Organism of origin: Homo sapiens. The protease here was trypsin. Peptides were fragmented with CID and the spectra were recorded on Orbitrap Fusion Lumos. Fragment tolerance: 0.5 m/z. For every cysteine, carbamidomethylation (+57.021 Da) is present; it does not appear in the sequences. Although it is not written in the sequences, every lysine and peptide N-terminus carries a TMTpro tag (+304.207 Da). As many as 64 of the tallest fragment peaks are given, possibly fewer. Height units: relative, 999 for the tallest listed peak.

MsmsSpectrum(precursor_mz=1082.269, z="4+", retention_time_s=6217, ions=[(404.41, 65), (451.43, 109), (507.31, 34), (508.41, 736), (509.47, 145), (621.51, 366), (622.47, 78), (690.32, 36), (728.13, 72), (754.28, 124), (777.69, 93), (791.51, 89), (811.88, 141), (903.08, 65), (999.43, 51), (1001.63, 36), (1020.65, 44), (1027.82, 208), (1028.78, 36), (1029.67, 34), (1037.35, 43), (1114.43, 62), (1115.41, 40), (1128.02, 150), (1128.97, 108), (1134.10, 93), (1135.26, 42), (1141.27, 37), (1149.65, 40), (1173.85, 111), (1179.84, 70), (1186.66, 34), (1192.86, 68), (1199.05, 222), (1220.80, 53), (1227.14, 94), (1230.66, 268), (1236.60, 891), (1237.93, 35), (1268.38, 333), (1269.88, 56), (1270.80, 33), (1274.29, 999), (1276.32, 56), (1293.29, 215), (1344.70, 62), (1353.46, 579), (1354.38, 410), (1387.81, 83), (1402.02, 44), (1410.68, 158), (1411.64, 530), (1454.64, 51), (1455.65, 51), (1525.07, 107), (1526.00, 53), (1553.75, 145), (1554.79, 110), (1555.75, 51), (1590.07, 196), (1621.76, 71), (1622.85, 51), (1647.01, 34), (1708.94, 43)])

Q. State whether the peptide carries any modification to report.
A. No modifications to list.

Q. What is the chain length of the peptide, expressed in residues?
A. 29 amino acid residues.

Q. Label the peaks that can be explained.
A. 451.43 = y1+, 508.41 = y2+, 621.51 = y3+, 791.51 = y5+, 1149.65 = y8+, 754.28 = y11++, 1621.76 = y12+, 811.88 = y12++, 1027.82 = y13++, 404.41 = b1+, 690.32 = b4+, 1454.64 = b9+, 1553.75 = b10+, 777.69 = b10++, 1353.46 = b17++, 1410.68 = b18++, 1525.07 = b20++, 1647.01 = b22++, 1128.02 = y15++ or b16-H2O++, 509.47 = y2+ isotope, 622.47 = y3+ isotope, 1455.65 = b9+ isotope, 1554.79 = b10+ isotope, 1622.85 = y12+ isotope

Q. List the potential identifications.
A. VTGQCCEEWVCDEDSIKDPMEDQDGLLGK (confidence 99%)

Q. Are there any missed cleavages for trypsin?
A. Yes: after K17 (1 in all).